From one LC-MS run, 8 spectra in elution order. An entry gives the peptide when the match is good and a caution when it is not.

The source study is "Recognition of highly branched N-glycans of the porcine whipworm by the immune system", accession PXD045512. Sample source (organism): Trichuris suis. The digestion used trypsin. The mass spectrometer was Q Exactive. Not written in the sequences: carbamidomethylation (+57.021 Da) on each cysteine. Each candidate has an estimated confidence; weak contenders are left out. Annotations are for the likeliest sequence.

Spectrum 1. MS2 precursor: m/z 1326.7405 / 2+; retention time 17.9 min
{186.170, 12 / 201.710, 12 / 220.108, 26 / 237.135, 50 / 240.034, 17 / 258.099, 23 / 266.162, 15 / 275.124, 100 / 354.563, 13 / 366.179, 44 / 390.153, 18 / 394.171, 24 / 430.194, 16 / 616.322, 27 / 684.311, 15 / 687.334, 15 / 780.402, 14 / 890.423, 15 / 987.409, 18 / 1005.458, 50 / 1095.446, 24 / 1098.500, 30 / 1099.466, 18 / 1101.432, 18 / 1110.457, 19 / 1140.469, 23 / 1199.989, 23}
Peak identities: none made
Candidate: no confident match

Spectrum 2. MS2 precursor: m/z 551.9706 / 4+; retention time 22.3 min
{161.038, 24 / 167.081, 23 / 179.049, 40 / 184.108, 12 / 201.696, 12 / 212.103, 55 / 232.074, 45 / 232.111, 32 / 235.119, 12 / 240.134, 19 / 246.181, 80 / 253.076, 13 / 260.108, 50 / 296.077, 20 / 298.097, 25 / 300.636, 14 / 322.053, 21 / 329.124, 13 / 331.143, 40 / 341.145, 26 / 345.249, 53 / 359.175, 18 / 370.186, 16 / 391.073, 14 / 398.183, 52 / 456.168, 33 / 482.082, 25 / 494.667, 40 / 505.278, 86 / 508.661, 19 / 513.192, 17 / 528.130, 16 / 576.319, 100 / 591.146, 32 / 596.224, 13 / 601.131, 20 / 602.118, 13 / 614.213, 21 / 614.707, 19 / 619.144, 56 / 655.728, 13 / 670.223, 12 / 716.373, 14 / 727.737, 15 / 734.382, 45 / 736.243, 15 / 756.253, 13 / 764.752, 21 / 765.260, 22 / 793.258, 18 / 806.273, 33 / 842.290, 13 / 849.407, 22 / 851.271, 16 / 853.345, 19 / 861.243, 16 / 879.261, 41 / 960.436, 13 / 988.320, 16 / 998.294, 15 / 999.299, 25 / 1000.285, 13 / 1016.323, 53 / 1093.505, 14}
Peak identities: none made
Candidate: none found
Several fragments fit a peptide of similar m/z: CCCHPYHPNEDGTACVVK (4+, m/z 551.72): y2+ 246.181, y3+ 345.249, y4+ 505.278, y5+ 576.319, y7+ 734.382, y8+ 849.407

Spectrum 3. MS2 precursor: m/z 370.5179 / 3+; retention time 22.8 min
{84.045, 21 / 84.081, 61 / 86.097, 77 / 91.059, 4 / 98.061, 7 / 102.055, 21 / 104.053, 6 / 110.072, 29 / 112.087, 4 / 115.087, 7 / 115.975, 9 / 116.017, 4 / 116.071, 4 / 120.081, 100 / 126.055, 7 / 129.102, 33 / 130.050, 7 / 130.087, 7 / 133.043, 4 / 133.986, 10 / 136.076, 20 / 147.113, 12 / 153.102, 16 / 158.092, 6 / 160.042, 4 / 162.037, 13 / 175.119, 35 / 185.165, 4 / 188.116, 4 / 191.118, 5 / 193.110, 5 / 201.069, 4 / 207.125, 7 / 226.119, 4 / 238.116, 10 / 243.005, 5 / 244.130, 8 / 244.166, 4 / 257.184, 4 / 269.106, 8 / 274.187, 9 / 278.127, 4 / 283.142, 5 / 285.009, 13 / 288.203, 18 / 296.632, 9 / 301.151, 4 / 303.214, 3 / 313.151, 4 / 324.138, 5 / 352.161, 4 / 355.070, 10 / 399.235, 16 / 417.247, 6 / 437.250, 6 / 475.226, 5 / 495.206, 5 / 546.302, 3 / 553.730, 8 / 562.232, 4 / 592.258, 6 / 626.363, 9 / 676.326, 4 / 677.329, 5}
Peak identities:
175.119: y1+ +R
288.203: y2+ +L
417.247: y3+ +E
677.329: y5+ +ME
158.092: y1-NH3+
399.235: y3-H2O+
207.125: a2+
84.045: immonium E-H2O
86.097: immonium L/I
102.055: immonium E
104.053: immonium M
110.072: immonium H
112.087: immonium R-NH3
Candidate: HPPTMEELR
Confidence: uncertain

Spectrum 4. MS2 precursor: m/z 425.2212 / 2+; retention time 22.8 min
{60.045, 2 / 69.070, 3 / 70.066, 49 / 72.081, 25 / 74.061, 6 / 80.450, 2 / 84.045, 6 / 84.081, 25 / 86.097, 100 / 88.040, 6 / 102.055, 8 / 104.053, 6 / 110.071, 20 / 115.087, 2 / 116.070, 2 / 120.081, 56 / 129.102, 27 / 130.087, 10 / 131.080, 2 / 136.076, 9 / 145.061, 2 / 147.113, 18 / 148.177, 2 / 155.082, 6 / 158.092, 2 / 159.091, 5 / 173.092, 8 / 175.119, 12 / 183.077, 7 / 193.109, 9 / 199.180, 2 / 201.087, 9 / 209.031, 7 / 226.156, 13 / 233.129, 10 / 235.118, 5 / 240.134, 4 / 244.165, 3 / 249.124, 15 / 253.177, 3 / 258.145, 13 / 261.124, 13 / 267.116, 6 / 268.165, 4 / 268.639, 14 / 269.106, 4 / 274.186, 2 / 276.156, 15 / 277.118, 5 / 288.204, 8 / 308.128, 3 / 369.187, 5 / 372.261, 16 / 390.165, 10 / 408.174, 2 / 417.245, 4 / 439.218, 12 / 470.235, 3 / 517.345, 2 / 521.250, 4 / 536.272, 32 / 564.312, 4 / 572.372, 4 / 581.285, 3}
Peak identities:
147.113: y1+ +K
276.156: y2+ +E
439.218: y3+ +Y
536.272: y4+ +P
268.639: y4++
201.087: b2+ +EA
129.102: y1-H2O+
130.087: y1-NH3+
258.145: y2-H2O+
183.077: b2-H2O+
102.055: a1+
173.092: a2+
233.129: int(PY-CO)
261.124: int(PY)
390.165: int(PYE)
70.066: immonium P
84.045: immonium E-H2O
84.081: immonium K-NH3
86.097: immonium L/I
136.076: immonium Y
Candidate: EAIPYEK
Confidence: favoured

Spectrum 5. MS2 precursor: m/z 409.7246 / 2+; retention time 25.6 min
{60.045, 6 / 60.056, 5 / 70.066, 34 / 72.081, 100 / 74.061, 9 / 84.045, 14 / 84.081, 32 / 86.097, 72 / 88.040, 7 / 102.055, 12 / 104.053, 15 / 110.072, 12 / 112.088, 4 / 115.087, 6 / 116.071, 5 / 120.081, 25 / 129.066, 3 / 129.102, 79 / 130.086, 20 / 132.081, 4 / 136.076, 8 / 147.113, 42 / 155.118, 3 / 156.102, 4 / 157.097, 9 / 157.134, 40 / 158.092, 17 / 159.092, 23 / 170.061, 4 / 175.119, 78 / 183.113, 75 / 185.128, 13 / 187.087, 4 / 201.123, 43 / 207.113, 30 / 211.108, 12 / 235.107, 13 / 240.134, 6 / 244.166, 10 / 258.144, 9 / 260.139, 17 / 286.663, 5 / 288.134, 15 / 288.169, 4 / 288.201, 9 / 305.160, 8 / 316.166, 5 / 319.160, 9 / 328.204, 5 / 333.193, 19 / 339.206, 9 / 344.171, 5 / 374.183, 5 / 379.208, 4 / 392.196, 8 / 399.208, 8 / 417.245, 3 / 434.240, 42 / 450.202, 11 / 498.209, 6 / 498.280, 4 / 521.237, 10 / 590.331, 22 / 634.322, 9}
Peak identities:
147.113: y1+ +K
319.160: y3+ +GD
450.202: y4+ +M
521.237: y5+ +A
634.322: y6+ +L
185.128: b2+ +AI
129.102: y1-H2O+
130.086: y1-NH3+
157.134: a2+
316.166: int(LAM)
84.081: immonium K-NH3
86.097: immonium L/I
88.040: immonium D
104.053: immonium M
Candidate: AILAMGDK
Confidence: probable
Competing matches: EVGVTWK (outside chance)
Different peptides fit this precursor.
Formula: C35H63N9O11S | Share of listed intensity explained: 32% | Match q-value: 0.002

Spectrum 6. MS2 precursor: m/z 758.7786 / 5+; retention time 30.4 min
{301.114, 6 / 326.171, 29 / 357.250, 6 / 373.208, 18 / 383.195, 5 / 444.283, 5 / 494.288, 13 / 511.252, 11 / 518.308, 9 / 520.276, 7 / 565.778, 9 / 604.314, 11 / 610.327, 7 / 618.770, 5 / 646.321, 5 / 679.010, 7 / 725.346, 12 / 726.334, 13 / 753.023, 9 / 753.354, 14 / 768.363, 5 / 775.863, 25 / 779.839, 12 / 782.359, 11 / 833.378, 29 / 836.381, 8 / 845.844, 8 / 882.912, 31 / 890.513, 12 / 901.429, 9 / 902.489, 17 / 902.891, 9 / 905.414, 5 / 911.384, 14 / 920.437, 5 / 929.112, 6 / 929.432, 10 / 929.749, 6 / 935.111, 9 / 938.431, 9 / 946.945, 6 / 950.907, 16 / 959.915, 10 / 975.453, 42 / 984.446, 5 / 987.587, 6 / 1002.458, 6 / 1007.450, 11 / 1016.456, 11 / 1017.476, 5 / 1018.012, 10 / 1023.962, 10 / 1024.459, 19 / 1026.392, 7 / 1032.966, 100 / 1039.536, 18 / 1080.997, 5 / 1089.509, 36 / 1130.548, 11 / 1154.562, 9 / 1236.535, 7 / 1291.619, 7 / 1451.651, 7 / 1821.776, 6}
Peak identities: none made
Candidate: no confident match

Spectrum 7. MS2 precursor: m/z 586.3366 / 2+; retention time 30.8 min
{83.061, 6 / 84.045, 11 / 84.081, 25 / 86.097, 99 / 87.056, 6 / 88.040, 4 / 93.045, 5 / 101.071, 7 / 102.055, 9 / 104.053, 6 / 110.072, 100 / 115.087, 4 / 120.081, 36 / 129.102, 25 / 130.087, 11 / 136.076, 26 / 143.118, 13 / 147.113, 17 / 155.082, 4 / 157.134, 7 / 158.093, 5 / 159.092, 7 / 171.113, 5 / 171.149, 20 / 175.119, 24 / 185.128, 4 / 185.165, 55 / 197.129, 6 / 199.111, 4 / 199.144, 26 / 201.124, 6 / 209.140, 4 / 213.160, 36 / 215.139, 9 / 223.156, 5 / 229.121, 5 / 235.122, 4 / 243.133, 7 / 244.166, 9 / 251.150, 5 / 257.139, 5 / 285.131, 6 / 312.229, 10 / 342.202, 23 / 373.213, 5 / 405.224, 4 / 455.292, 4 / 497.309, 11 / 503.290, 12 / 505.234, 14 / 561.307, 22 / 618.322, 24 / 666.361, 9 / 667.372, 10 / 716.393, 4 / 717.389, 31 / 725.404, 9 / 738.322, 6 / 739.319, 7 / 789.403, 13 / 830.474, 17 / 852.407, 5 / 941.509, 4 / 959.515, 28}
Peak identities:
175.119: y1+ +R
505.234: y4+ +SNE
618.322: y5+ +L
717.389: y6+ +V
830.474: y7+ +I
959.515: y8+ +E
213.160: b2+ +LV
342.202: b3+ +E
455.292: b4+ +I
158.093: y1-NH3+
941.509: y8-H2O+
185.165: a2+
84.045: immonium E-H2O
86.097: immonium L/I
87.056: immonium N
102.055: immonium E
Candidate: LVEIVLSNER
Confidence: probable
Formula: C51H90N14O17 | Share of listed intensity explained: 41% | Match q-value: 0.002 | Species: Trichuris suis

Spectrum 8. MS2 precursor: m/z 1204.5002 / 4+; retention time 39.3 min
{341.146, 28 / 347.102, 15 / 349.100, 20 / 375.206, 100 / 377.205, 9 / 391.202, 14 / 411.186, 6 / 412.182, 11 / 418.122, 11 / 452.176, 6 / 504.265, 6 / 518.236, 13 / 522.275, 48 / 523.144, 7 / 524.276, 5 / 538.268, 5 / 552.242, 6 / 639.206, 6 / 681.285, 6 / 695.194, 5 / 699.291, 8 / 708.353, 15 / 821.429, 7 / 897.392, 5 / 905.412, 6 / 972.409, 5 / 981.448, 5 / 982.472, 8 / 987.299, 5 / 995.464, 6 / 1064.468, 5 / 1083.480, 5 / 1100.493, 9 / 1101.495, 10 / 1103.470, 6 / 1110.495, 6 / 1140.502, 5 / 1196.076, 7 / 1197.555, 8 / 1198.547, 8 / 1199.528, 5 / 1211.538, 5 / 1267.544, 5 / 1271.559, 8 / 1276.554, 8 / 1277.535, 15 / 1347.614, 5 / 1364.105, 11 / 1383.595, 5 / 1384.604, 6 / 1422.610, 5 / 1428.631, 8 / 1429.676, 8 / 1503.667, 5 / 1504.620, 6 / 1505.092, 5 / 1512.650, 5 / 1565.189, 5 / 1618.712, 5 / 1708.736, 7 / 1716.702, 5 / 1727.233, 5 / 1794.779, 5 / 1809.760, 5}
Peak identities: none made
Candidate: unidentified